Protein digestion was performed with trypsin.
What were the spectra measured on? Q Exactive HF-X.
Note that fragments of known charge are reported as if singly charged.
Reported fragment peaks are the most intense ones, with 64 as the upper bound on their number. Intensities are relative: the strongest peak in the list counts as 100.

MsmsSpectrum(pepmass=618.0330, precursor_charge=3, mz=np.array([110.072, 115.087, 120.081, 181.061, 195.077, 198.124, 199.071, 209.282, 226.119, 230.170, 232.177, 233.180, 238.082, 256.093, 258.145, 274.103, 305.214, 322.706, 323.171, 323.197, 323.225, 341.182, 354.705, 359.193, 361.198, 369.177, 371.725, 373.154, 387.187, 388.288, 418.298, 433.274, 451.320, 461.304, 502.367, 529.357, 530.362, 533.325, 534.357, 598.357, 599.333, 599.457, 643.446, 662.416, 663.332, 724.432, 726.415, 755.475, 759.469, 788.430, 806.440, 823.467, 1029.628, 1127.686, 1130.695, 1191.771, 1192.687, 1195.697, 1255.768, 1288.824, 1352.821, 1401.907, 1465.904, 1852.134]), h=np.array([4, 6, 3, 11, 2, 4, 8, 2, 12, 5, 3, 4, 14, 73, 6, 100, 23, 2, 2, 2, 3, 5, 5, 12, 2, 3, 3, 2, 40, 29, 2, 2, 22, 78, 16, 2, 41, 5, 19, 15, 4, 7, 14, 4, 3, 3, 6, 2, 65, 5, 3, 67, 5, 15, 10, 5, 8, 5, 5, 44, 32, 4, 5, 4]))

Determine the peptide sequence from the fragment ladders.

Precursor (3+) at m/z 618.0330: neutral mass 1851.077 Da.

Beginning at water plus a proton (19.018), read the y ions from the C-terminus:
y1 451.320: +432.302 = K(+304.21)
y2 598.357: +147.037 = M(+15.99)
y3 726.415: +128.058 = Q
y4 823.467: +97.052 = P
y5 1255.768: +432.301 = K(+304.21)
y6 1352.821: +97.053 = P
y7 1465.904: +113.083 = L/I
From the end of the y ladder to the whole peptide (MH+): 386.18 = residues not identified by this step

Beginning at a proton (1.007), read the b ions from the N-terminus:
b ion 274.103: +273.096 = a gap that could be C(+57.02) + L/I, or S + W
b ion 387.187: +113.084 = L/I
b ion 1029.628: +642.441 = residues not identified by this step

That gives {273.096}LLPK[TMTpro]PQM[Oxidation]K[TMTpro]; these steps do not settle the rest. L is written for L/I.

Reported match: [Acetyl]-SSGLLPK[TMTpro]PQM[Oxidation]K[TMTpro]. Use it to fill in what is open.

The gap of 273.096 is [Acetyl]-SSG, calculated 273.096.
Calculated mass 1851.079 Da; observed 1851.077 Da.

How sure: near certain, 99%
Explained peaks:
198.12: internal PQ-CO
199.07: b2-H2O
226.12: internal PQ
256.09: b3-H2O
258.15: internal SGL
274.10: b3
305.21: cleaved tag
359.19: a4
369.18: b4-H2O
373.15: internal PQM[Oxidation]
387.19: b4
451.32: y1
502.37: internal PK[TMTpro]-CO
530.36: internal PK[TMTpro]
534.36: y2-CH4SO
598.36: y2
643.45: internal LPK[TMTpro]
662.42: y3-CH4SO
726.42: y3
755.48: internal PK[TMTpro]PQ
759.47: y4-CH4SO
806.44: y4-NH3
823.47: y4
1029.63: b7
1191.77: y5-CH4SO
1255.77: y5
1288.82: y6-CH4SO
1352.82: y6
1401.91: y7-CH4SO
1465.90: y7